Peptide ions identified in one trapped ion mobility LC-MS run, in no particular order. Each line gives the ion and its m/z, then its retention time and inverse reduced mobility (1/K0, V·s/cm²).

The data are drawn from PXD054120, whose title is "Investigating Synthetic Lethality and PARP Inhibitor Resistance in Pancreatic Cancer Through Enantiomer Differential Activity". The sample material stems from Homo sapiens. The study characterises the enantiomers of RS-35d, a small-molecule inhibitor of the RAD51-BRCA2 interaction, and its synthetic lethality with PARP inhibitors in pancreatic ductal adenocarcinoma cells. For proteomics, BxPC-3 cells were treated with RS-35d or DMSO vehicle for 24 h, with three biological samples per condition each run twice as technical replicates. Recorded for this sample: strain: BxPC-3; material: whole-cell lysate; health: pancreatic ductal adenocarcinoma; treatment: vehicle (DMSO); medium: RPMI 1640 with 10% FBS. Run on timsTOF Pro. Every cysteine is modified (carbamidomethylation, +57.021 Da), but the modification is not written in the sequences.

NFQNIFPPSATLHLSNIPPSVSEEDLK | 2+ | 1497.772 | 46.1 min | 1.392
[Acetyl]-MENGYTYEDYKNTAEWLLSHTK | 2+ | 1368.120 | 48.4 min | 1.310
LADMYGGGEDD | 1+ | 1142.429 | 26.7 min | 1.401
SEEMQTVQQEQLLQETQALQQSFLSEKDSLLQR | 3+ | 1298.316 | 52.1 min | 1.106
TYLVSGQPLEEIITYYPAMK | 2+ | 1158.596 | 52.9 min | 1.248
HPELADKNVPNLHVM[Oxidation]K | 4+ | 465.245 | 19.4 min | 0.767
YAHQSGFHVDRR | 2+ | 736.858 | 11.4 min | 0.993
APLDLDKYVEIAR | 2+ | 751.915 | 38.7 min | 1.037
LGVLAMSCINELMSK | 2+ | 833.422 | 48.4 min | 1.055
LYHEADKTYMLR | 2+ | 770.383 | 19.7 min | 1.034
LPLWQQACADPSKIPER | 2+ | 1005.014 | 32.9 min | 1.107
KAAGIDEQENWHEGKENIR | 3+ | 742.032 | 17.0 min | 0.901
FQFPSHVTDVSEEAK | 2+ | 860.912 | 30.3 min | 1.068
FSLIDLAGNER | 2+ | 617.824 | 41.9 min | 0.890
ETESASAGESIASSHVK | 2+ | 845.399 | 17.0 min | 1.134
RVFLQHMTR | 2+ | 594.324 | 14.7 min | 0.886
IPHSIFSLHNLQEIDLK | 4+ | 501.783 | 39.8 min | 0.802
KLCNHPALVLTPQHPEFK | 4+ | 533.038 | 24.7 min | 0.839
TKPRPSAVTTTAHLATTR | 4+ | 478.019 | 14.4 min | 0.816
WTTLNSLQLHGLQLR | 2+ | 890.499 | 40.1 min | 1.144
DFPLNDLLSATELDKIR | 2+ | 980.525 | 53.6 min | 1.206
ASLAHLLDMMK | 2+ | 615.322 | 41.1 min | 0.939
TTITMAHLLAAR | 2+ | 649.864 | 31.3 min | 0.948
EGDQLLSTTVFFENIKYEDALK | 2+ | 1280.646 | 49.7 min | 1.300
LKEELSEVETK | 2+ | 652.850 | 18.9 min | 0.936
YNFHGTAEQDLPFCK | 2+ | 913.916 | 30.4 min | 1.079
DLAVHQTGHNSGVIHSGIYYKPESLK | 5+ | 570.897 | 24.3 min | 0.855
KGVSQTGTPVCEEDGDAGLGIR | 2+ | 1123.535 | 25.1 min | 1.154
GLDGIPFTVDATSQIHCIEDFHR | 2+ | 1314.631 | 43.8 min | 1.354
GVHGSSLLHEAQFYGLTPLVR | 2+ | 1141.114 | 39.7 min | 1.298
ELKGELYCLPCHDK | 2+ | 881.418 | 23.6 min | 1.060
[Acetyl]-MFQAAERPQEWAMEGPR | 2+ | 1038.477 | 42.5 min | 1.191
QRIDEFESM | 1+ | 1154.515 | 28.8 min | 1.413
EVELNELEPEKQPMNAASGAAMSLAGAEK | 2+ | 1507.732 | 39.5 min | 1.326
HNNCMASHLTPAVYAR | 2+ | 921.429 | 20.5 min | 1.102